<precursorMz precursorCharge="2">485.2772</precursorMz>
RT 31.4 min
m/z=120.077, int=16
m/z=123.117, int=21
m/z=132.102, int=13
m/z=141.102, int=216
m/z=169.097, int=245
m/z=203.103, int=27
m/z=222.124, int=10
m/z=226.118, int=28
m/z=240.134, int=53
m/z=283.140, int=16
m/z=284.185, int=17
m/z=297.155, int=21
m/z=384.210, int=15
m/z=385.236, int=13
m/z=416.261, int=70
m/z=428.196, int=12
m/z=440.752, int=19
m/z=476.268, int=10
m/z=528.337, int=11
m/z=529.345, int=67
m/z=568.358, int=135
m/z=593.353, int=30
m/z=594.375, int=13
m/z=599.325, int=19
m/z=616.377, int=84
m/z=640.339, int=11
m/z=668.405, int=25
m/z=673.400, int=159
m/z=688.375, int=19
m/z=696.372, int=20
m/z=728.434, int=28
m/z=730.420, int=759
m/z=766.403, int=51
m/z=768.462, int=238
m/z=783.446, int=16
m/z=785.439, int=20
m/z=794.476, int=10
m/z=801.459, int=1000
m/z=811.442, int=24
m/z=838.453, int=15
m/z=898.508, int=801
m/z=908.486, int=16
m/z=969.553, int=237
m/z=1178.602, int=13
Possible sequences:
* APAGGSLGRAL (99%)
Modified residues: none | Formula: C41H72N14O13 | Explained intensity: 83% | Bond coverage: 9 of 10 | From protein: Large subunit GTPase 1 homolog (LSG1, Q9H089) | Observed mass: 968.540 Da
Fragment annotation: 132.102 is y1, 141.102 is a2, 169.097 is b2, 222.124 is b3-18, 226.118 is internal-PAG, 240.134 is b3, 283.140 is internal-PAGG, 297.155 is b4, 384.210 is b9^2, 416.261 is y4, 440.752 is y10-18^2, 476.268 is precursor-18^2, 529.345 is y5, 616.377 is y6, 673.400 is y7, 730.420 is y8, 783.446 is y9-18, 801.459 is y9, 838.453 is b10, 898.508 is y10, 969.553 is precursor

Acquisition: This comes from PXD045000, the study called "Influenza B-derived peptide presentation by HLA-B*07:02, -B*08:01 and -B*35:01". Origin (species): Homo sapiens. Undigested sample; no protease applied. Tandem mass spectra were obtained on Q Exactive.